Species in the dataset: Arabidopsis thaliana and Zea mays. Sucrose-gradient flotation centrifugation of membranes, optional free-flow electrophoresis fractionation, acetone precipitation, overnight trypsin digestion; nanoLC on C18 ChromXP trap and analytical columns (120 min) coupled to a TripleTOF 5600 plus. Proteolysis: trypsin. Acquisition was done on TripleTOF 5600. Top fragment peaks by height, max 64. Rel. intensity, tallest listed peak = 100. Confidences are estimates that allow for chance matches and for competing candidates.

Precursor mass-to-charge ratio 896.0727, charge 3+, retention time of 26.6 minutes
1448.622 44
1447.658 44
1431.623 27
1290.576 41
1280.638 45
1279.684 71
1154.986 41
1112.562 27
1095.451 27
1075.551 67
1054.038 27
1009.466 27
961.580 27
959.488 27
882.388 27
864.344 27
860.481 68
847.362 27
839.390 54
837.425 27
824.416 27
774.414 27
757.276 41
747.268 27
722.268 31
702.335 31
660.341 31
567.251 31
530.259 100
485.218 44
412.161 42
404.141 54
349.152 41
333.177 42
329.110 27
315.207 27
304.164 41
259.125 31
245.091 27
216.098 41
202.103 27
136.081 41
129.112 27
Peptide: AGSYSDSNVQMVGDNSDVTTKPEER 90%
Theoretical neutral mass: 2685.1824 Da
Share of listed intensity explained: 25%
Backbone bonds with an ion: 6 of 24
Precursor neutral mass: 2685.196 Da
Order taken from the database: A1-S3, Y4-Q10, M11-V12, G13-D17, V18-K21, P22-E23, E24-R25
What each peak is: {"R immonium": 129.112, "b3": 216.098, "y2": 304.164, "int(SDSN)": 404.141, "y4": 530.259, "y15++": 839.390, "b9-NH3": 864.344, "y8": 959.488, "y13": 1447.658}